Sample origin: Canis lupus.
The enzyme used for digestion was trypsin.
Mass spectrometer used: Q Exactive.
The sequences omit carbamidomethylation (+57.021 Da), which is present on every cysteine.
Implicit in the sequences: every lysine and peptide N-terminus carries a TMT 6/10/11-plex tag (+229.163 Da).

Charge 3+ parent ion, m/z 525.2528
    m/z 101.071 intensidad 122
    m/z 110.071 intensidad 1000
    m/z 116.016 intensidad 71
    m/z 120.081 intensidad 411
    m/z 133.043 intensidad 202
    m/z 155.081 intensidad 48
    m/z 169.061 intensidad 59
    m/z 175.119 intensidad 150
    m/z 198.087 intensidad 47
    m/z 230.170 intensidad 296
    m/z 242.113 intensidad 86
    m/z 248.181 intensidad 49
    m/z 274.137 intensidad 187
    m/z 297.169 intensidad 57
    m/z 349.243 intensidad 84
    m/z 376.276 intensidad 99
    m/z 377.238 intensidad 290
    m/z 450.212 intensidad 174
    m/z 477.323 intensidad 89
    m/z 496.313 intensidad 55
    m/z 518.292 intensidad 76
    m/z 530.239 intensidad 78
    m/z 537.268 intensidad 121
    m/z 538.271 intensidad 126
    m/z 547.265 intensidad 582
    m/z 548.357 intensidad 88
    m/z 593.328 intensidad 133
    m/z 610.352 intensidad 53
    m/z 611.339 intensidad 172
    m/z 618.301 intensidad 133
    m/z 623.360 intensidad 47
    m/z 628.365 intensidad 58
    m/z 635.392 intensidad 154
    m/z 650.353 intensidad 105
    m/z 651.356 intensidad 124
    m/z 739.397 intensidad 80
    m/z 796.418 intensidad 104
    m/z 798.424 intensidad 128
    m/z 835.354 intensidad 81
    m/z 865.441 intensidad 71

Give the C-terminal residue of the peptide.
Arginine (R)

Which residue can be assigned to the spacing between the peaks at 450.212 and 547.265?
Observed 97.053, residue mass 97.053, matched to proline (P).

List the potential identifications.
FFSQGCAPGSMR, probability 0.99

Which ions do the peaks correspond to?
101.071 = immonium Q, 120.081 = immonium F, 133.043 = immonium C(cam), 155.081 = internal PG, 175.119 = y1+, 230.170 = intact tag, 242.113 = internal PGS, 274.137 = y5++, 349.243 = a1+, 377.238 = b1+, 450.212 = y4+, 496.313 = a2+, 530.239 = y5-NH3+, 547.265 = y5+, 593.328 = b3-H2O+, 611.339 = b3+, 618.301 = y6+, 739.397 = b4+, 796.418 = b5+, 835.354 = y8+

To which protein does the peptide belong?
Serotransferrin (INHCA, A0A8C0TKF4), residues 553 to 564; it is shared, with other genes numbering 1.

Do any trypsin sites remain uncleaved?
Count: 0.

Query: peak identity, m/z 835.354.
The signal at m/z 835.354 is annotated y8+: the last 8 residues (GCAPGSMR), charge 1+.